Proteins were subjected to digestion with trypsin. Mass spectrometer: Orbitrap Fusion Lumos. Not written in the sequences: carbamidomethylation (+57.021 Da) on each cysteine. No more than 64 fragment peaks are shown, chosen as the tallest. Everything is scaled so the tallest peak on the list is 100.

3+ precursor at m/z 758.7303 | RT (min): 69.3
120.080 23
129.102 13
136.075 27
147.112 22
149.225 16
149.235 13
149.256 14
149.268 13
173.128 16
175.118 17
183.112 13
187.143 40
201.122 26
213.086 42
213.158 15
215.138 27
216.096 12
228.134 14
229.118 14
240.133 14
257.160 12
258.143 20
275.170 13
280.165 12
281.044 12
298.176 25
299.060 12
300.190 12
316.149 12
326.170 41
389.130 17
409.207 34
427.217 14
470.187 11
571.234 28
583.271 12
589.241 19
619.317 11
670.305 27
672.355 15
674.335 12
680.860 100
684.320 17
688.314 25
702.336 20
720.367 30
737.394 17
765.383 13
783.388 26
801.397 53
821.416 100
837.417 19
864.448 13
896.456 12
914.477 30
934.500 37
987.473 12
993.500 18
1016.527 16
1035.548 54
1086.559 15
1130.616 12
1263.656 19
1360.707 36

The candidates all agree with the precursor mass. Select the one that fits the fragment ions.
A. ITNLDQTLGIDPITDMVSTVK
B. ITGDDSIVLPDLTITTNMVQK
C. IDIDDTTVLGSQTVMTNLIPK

The answer is ITGDDSIVLPDLTITTNMVQK, option B. How many b and y ions does each candidate match? 2 for A, 16 for B and 2 for C.

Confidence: 99%
Annotation: 147.11: y1 +K; 275.17: y2 +Q; 619.32: y5 +NMV; 720.37: y6 +T; 821.42: y7 +T; 934.50: y8 +I; 1035.55: y9 +T; 1263.66: y11 +DL; 1360.71: y12 +P; 680.86: y12++; 737.39: y13++ +L; 215.14: b2 +IT; 589.24: b6; 702.34: b7 +I; 801.40: b8 +V; 914.48: b9 +L; 129.10: y1-H2O; 257.16: y2-H2O; 258.14: y2-NH3; 1130.62: y10-H2O; 993.50: y18-NH3++; 571.23: b6-H2O; 684.32: b7-H2O; 783.39: b8-H2O; 896.46: b9-H2O; 187.14: a2; 674.34: a7; 173.13: internal SI-CO; 183.11: internal SI-H2O; 201.12: internal SI; 213.09: internal PD; 213.16: internal IV; 216.10: internal TN; 228.13: internal VQ; 229.12: internal DL; 300.19: internal SIV; 316.15: internal DSI; 326.17: internal LPD; 389.13: internal TGDD; 427.22: internal PDLT